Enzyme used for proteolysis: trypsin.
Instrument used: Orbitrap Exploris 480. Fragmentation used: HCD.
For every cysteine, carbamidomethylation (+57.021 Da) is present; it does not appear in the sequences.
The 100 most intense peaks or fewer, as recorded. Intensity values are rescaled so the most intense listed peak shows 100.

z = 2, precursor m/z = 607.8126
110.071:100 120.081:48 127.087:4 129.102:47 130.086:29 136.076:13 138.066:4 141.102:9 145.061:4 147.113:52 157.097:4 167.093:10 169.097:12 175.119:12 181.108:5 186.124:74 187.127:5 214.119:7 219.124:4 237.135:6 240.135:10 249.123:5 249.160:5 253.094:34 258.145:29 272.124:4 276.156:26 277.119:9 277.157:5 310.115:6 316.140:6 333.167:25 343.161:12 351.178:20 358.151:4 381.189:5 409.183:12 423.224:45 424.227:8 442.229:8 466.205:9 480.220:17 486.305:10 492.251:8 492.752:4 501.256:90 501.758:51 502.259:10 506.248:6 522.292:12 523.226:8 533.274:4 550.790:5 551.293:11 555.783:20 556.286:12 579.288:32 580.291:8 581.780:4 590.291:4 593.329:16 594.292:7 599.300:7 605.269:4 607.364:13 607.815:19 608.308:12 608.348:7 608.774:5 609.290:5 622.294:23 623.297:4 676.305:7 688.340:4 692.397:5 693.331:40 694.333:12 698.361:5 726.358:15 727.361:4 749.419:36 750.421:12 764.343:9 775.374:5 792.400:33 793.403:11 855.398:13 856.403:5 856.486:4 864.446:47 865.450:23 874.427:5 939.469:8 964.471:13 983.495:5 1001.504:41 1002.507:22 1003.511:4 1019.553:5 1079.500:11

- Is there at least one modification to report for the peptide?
  Modifications to report: none.

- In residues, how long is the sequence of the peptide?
  The peptide has 11 residues.

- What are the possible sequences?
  {"NVHDGVAVFEK": "99%"}

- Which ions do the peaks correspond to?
  imm(H) 110.071; imm(F) 120.081; y_1-H2O+ 129.102; y_1-NH3+ 130.086; y_1+ 147.113; internal-GV 157.097; a_2+ 186.124; a_2+ isotope 187.127; b_2+ 214.119; internal-VH 237.135; internal-FE-CO 249.123; internal-HD 253.094; y_2-H2O+ 258.145; internal-DGV 272.124; y_2+ 276.156; internal-FE 277.119; y_2+ isotope 277.157; internal-HDG 310.115; b_3-H2O+ 333.167; internal-DGVA 343.161; b_3+ 351.178; internal-VHDG 409.183; y_3+ 423.224; y_3+ isotope 424.227; b_4+ 466.205; y_9-H2O++ 492.251; y_9-H2O++ isotope 492.752; y_9++ 501.256; y_9++ isotope 501.758; y_9++ 2nd isotope 502.259; y_4+ 522.292; b_5+ 523.226; y_10++ 550.790; y_5+ 593.329; p-NH3++ 599.300; b_6-NH3+ 605.269; p++ 607.815; b_6+ 622.294; b_6+ isotope 623.297; b_7-NH3+ 676.305; y_6+ 692.397; b_7+ 693.331; b_7+ isotope 694.333; y_7+ 749.419; y_7+ isotope 750.421; b_8-NH3+ 775.374; b_8+ 792.400; b_8+ isotope 793.403; y_8+ 864.446; y_8+ isotope 865.450; b_9+ 939.469; y_9-H2O+ 983.495; y_9+ 1001.504; y_9+ isotope 1002.507; y_9+ 2nd isotope 1003.511

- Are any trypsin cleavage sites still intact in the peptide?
  Zero missed sites.

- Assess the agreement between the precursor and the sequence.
  The calculated m/z equals 607.8118; accordingly, the error equals +1.2 ppm.